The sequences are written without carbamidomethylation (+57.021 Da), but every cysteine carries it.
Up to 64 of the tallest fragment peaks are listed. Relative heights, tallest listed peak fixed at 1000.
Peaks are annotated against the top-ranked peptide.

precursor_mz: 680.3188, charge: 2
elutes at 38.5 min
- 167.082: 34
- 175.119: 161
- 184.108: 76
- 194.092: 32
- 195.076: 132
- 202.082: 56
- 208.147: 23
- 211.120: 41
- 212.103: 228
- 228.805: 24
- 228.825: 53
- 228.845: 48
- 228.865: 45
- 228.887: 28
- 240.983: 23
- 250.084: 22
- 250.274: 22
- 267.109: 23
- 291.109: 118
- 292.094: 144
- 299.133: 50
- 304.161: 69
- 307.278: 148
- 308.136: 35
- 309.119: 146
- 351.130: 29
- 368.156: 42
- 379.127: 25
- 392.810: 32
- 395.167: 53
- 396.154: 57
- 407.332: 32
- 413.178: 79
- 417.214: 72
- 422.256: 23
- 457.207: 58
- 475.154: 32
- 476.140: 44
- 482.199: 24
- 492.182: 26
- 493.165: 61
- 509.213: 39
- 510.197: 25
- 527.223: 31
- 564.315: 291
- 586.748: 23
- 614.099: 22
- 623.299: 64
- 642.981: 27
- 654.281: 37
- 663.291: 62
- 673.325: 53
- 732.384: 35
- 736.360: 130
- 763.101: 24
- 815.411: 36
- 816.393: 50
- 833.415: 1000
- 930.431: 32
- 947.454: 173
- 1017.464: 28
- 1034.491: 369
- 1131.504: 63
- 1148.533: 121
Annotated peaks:
- 175.119: y1
- 304.161: y2
- 564.315: y4
- 736.360: y6
- 833.415: y7
- 417.214: y7++
- 947.454: y8
- 1034.491: y9
- 1148.533: y10
- 623.299: y11++
- 212.103: b2
- 413.178: b4
- 527.223: b5
- 815.411: y7-H2O
- 816.393: y7-NH3
- 930.431: y8-NH3
- 1017.464: y9-NH3
- 1131.504: y10-NH3
- 194.092: b2-H2O
- 195.076: b2-NH3
- 308.136: b3-H2O
- 309.119: b3-NH3
- 395.167: b4-H2O
- 396.154: b4-NH3
- 509.213: b5-H2O
- 510.197: b5-NH3
- 663.291: b7-H2O
- 184.108: a2
- 202.082: NS internal
- 299.133: PNS internal
Ranked matches:
1) NPNSNPGDFLER (prob. 0.99)
Modifications: none
Elemental formula: C57H86N18O21
Calculated mass: 1358.6215 Da
Share of listed intensity explained: 72%
Cleavages seen: 9 of 11
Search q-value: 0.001
Residues whose order the peaks leave open: G7-D8, F9-L10

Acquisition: Species: Ixodes ricinus. Sample details: material: whole tick protein extract (pooled ticks). Proteins were cut into peptides with trypsin. Fragmentation: HCD; instrument: Q Exactive HF.